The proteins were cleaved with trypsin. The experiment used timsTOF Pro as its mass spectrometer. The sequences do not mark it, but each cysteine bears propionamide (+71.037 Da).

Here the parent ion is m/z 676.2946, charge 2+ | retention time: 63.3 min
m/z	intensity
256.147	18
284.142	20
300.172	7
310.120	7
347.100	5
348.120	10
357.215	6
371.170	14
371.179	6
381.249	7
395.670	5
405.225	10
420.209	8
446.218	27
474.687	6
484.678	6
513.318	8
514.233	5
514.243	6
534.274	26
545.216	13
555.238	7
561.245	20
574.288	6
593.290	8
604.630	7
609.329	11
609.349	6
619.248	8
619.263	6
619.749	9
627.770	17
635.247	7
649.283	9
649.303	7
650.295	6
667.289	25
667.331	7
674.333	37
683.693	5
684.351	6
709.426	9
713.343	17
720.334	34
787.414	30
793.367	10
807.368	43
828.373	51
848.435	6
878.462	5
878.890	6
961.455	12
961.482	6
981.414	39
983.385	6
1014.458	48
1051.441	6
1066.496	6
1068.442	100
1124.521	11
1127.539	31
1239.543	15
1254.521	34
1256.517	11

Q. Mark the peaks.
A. 256.15 is a2 | 284.14 is b2 | 371.17 is b3 | 395.67 is y7-NH3++ | 405.23 is y3 | 534.27 is y4 | 545.22 is b4 | 619.25 is y10-NH3++ | 619.75 is y10-NH3++ isotope | 627.77 is y10++ | 649.30 is y5 | 667.29 is prec-H2O++ | 720.33 is y6 | 807.37 is y7 | 981.41 is y8 | 1068.44 is y9 | 1254.52 is y10

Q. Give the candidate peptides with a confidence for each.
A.
#1 PWSCSADEVMR (confidence 0.99)

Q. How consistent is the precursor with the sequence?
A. Theoretical m/z 676.2921; mass error +3.7 ppm.

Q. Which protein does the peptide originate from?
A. Heterogeneous nuclear ribonucleoprotein H2 (HNRNPH2, P55795), residues 19 to 29.

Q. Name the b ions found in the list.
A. b2, b3 and b4.

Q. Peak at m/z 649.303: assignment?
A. That peak, m/z 649.303, is y5: the last 5 residues (DEVMR), charge 1+.